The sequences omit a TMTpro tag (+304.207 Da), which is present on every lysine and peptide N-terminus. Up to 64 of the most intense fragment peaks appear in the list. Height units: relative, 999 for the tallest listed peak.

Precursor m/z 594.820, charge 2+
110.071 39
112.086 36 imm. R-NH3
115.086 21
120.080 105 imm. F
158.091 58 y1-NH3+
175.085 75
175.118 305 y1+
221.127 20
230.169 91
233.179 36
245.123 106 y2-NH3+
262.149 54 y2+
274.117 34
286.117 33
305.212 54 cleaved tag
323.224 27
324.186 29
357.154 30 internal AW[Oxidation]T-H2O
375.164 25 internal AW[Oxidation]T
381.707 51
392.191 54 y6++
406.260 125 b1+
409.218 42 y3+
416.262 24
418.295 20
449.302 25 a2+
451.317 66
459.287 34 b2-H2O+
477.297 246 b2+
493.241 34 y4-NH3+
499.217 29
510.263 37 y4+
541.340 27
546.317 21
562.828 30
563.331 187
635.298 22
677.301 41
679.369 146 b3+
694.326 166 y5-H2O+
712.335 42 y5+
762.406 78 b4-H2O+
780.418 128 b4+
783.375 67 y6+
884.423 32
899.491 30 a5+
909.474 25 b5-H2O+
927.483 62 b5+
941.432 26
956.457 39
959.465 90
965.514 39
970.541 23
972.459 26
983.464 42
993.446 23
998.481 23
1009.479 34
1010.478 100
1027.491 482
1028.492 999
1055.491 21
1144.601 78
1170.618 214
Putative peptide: TAW[Oxidation]TFSR, probability 0.90
Modified residues: oxidation on W3
Chemical formula: C48[13C]7H82N12[15N]2O15
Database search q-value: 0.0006
Protein match: Lactoylglutathione lyase (Glo1, Q9CPU0)
Location: 89-95
Protein's organism: Mus musculus
Neutral mass: 1187.625 Da
Stretches of unproven order: none

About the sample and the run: Taxon: Mus musculus. The sample: strain: C57BL/6J; genotype: wild type; mixed in run: ages 6, 15, 24 and 30 months. Proteins were subjected to digestion with trypsin. MS/MS acquired on Orbitrap Fusion Lumos.